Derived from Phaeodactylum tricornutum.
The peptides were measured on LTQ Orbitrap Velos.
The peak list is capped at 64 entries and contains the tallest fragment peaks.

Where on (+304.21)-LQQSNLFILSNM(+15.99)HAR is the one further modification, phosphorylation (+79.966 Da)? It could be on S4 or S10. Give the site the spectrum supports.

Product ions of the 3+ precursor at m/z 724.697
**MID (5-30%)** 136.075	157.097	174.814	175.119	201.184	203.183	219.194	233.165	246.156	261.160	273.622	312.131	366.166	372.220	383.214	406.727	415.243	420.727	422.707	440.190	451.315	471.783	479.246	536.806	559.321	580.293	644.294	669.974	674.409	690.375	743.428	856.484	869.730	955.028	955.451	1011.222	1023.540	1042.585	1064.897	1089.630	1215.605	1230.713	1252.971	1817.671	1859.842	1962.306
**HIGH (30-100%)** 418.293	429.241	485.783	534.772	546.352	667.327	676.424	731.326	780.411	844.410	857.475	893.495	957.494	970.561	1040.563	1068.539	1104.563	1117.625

Site = S4; peptide = (+304.21)-LQQS(+79.97)NLFILSNM(+15.99)HAR. For y6 at 731.326, y7 at 844.410 and y8 at 957.494, S4 gives a match and placement on S10 gives none.

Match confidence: 99%
Peaks accounted for:
y1 175.12
y2 246.16
y3 383.21
y5 644.29
y6 731.33
y6 2+ 366.17
y7 844.41
y7 2+ 422.71
y8 957.49
y8 2+ 479.25
y9 1104.56
b1 418.29
b2 546.35
b3 674.41
b5 955.45
b6 1068.54
b7 1215.61
y5-CH4SO 580.29
y6-CH4SO 667.33
y7-CH4SO 780.41
y8-CH4SO 893.50
y9-CH4SO 1040.56
b4-H3PO4 743.43
b5-H3PO4 857.48
b6-H3PO4 970.56
b7-H3PO4 1117.63
b8-H3PO4 1230.71
int. LF-CO 233.17
int. LF 261.16